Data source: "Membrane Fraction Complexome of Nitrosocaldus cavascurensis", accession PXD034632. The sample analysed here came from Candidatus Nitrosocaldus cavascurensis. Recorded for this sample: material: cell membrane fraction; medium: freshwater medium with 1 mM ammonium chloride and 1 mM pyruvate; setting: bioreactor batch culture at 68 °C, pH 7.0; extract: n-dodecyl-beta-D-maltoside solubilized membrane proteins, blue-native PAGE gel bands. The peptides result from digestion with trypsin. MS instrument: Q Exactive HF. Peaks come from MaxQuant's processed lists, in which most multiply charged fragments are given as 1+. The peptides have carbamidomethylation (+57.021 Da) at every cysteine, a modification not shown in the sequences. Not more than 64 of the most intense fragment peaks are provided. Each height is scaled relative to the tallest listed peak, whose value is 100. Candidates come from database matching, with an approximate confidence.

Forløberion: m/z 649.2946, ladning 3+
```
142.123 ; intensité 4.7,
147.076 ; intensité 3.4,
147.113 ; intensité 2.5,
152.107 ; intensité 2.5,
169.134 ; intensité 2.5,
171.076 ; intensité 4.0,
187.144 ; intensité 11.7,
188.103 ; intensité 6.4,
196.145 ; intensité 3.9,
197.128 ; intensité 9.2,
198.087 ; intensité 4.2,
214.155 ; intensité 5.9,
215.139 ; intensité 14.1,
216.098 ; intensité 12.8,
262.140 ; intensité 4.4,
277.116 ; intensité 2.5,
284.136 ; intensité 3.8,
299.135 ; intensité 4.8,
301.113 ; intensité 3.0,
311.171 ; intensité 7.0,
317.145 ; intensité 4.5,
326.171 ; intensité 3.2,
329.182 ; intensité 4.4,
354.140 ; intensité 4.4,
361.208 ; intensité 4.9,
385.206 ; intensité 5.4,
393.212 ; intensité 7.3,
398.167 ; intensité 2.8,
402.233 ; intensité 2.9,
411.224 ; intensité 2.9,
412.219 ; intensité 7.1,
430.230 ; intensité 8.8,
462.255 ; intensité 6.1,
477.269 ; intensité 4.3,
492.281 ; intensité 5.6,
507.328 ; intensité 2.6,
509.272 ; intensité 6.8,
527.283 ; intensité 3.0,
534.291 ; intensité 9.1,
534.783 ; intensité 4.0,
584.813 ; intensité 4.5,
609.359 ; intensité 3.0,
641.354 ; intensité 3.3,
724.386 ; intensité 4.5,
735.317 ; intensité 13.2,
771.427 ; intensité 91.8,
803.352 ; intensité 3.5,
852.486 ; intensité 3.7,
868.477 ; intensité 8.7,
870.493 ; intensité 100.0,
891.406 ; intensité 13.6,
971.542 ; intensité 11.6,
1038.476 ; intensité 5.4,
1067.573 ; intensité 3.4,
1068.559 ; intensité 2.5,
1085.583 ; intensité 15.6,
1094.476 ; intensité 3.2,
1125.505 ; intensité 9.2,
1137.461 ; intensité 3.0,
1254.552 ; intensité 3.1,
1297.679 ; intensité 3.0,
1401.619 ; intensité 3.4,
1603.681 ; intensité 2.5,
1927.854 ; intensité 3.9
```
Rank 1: QLTSDFESFGVGHEQHQ (prob. 99%)
Modifications: none; Elemental formula: C84H120N24O30; Precursor mass error: +0.9 ppm; Share of listed intensity explained: 18%; Bonds covered: 10 of 16; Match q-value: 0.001; Observed mass: 1944.862 Da; Stretches of unproven order: Q1-T3, G10-V11, G12-Q15
Fragment matches:
  147.076 y1
  284.136 y2
  735.317 y6
  891.406 y8
  1038.476 y9
  1125.505 y10
  1254.552 y11
  1401.619 y12
  1603.681 y14
  430.230 b4
  198.087 y3-NH3^2
  326.171 b3-NH3
  412.219 b4-H2O
  803.352 b7-H2O
  1094.476 b10-H2O
  214.155 a2
  402.233 a4